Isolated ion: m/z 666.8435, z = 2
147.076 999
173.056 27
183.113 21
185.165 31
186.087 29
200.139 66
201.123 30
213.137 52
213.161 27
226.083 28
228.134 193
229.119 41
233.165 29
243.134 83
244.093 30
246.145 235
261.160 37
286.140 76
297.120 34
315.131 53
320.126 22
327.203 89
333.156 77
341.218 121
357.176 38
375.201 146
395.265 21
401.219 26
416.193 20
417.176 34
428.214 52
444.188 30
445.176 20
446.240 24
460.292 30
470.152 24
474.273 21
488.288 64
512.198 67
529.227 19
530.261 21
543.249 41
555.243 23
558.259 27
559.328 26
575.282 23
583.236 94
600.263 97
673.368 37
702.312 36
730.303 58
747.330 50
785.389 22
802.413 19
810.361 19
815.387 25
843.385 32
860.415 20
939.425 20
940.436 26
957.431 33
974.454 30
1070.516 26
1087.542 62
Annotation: 147.076 y1 +Q, 246.145 y2 +V, 173.056 b2 +GD, 286.140 b3 +L, 529.227 b5 +EN, 600.263 b6 +A, 747.330 b7 +F, 860.415 b8 +L, 974.454 b9 +N, 1087.542 b10 +L, 228.134 y2-18, 229.119 y2-17, 341.218 y3-18, 512.198 b5-17, 583.236 b6-17, 730.303 b7-17, 843.385 b8-17, 957.431 b9-17, 1070.516 b10-17, 185.165 internal LV-28, 186.087 internal NA, 213.161 internal LV, 226.083 internal EN-18, 233.165 internal FL-28, 243.134 internal LE, 244.093 internal EN, 261.160 internal FL, 297.120 internal ENA-18, 315.131 internal ENA, 327.203 internal NLV, 333.156 internal NAF, 357.176 internal LEN, 375.201 internal FLN, 428.214 internal LENA, 446.240 internal NAFL, 488.288 internal FLNL
Proposed peptide: GDLENAFLNLVQ (0.99)
Modifications: none; Calculated mass: 1331.6721 Da; Matched intensity: 80%; Backbone bonds with an ion: 9 of 11; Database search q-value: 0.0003; Observed mass: 1331.672 Da; Cleavage: one end was not made by the enzyme; Residues the ladder does not order: G1-D2, E4-N5

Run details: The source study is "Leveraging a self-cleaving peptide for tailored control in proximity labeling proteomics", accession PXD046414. Organism: Homo sapiens. The sample: material: cells; extract: streptavidin pull-down of biotinylated proteins. The enzyme used for digestion was trypsin. Acquired on Q Exactive HF. Processing: isotope clusters collapsed and converted to charge 1; other peaks left as measured.